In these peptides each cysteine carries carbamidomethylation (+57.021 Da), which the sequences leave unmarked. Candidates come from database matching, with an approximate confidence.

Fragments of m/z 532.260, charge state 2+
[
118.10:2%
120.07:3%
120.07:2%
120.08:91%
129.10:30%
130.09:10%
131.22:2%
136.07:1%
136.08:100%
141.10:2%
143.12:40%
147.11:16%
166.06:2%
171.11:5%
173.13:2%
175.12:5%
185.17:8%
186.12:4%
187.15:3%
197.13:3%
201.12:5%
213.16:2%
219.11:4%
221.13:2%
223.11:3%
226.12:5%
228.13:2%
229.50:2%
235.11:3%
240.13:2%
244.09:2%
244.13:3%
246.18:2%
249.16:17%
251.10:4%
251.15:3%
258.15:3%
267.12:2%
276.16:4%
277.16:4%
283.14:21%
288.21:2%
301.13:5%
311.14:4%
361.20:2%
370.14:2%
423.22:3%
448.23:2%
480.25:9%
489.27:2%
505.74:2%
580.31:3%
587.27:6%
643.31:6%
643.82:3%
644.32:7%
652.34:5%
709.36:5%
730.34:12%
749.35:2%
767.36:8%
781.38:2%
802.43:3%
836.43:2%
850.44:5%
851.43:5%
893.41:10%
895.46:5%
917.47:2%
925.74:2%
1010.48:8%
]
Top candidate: GIYSYGFEK
Est. probability: 99%
PTMs: none; Formula: C51H70N10O15; Calculated mass: 1062.5022 Da; Explained intensity: 66%; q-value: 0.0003; Residues whose order the peaks leave open: G1-I2
Peaks accounted for:
  147.11 y1
  276.16 y2
  423.22 y3
  480.25 y4
  643.31 y5
  730.34 y6
  893.41 y7
  171.11 b2
  129.10 y1-H2O
  130.09 y1-NH3
  258.15 y2-H2O
  143.12 a2
  223.11 int(YS-CO)
  249.16 int(IY-CO)
  251.10 int(YS)
  277.16 int(IY)
  120.08 imm. F
  136.08 imm. Y

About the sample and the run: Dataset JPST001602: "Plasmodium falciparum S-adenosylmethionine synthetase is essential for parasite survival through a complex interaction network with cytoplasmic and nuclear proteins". Conditions of this sample: organism: Plasmodium falciparum; strain: NF54; extract: streptavidin pull-down of biotinylated proteins; method: nanoLC-MS/MS Orbitrap Exploris 480 DDA positive mode. Digested with trypsin. Acquired with HCD fragmentation.